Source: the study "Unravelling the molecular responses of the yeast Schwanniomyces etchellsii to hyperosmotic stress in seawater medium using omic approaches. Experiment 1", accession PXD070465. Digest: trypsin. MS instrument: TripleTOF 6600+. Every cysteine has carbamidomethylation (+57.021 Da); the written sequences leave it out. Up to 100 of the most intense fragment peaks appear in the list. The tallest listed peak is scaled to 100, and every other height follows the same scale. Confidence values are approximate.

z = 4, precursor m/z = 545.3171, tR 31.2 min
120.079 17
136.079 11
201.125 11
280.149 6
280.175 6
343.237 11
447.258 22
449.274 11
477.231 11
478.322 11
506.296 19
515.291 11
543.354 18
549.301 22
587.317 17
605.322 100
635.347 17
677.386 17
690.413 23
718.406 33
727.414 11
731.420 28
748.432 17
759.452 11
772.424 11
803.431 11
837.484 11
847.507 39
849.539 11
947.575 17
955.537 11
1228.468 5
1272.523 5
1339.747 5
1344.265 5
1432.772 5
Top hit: LAAHLIEVVSKDLALGTSGVGK, 0.60 / anything else, 0.40
Precursor neutral mass: 2177.239 Da
Peak labels: 447.258 -> y5, 587.317 -> y7-H2O, 605.322 -> y7, 718.406 -> y8, 748.432 -> b7, 772.424 -> y9-NH3, 847.507 -> b8